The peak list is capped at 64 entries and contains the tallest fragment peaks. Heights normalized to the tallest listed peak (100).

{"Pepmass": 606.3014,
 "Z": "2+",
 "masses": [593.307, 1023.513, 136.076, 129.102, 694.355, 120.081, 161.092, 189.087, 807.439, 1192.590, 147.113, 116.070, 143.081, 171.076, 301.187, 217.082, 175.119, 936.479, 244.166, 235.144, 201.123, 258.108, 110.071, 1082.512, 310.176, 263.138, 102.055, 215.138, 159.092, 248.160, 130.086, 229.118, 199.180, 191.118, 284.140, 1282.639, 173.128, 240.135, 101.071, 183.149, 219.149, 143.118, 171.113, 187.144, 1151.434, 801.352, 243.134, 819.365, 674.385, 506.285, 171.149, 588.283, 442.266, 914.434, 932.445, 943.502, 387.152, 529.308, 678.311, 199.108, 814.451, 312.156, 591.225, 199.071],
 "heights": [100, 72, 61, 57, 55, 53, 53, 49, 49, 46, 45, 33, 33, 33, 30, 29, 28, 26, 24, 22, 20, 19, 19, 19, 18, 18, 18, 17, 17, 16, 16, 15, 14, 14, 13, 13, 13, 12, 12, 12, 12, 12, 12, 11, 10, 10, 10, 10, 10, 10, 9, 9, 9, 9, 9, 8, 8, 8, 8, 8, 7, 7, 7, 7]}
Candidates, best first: {"STSELTPWYK": "99%"}
PTMs: none
Chemical formula: C56H82N12O18
Intensity explained: 56%
Precursor neutral mass: 1210.588 Da
Ions assigned:
102.055,immonium E
129.102,y1-18
130.086,y1-17
136.076,immonium Y
147.113,y1
159.092,immonium W
161.092,a2
171.076,b2-18
171.113,int TP-28
187.144,int LT-28
189.087,b2
199.071,int SE-18
199.108,int TP
215.138,int LT
217.082,int SE
243.134,int EL
258.108,b3-18
284.140,int PW
310.176,y2
387.152,b4-18
593.307,y4
694.355,y5
807.439,y6
936.479,y7
1023.513,y8

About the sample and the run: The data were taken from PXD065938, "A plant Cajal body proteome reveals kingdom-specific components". The sample material stems from Nicotiana benthamiana. Sample details: material: leaf nuclear fractions and isolated Cajal bodies; extract: fluorescence-activated sorted nuclei and particles, crosslink reversed; method: label-free, Orbitrap Exploris 480, top20 HCD; pooled peak list. Digestion was done with trypsin. Fragment m/z values are singly charged equivalents where a charge could be assigned, and as recorded otherwise.